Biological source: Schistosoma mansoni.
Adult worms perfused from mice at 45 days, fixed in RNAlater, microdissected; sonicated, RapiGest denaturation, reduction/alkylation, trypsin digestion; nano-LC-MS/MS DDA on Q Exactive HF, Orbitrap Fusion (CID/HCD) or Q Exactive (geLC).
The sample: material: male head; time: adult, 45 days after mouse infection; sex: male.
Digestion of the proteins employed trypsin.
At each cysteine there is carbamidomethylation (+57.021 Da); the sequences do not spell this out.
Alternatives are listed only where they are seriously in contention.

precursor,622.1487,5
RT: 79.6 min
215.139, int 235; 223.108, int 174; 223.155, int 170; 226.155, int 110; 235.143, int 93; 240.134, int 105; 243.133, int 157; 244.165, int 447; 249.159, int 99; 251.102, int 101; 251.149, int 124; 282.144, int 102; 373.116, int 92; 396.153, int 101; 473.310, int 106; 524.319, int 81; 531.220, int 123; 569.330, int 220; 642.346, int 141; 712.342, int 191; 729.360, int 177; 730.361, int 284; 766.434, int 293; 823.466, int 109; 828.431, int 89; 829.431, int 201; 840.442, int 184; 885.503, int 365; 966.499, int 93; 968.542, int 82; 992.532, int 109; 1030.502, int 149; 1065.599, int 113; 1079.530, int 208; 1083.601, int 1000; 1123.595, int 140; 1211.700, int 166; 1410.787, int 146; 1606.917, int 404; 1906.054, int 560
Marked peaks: 215.139 (internal IE-CO), 226.155 (y2-H2O+), 243.133 (internal IE), 244.165 (y2+), 473.310 (y4+), 524.319 (internal PVAQK), 642.346 (internal PSVETK), 840.442 (b17-NH3++), 885.503 (y8+), 968.542 (y9-H2O+), 1065.599 (y10-H2O+), 1083.601 (y10+), 1211.700 (y11+), 1410.787 (y13+), 1606.917 (y15+), 1906.054 (y18+)
Proposed peptide: AVIESFNAAVAKPTTPVAQKPTPSVETKPK (fairly high)
Elemental formula: C140H232N36O43
Calculated monoisotopic mass: 3105.7074 Da
Error: -0.1 ppm
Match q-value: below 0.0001
Order not shown by the fragments: A1-K12, P13-T15, P16-V17, A18-Q19, P21-T22, P23-E26, T27-K28, P29-K30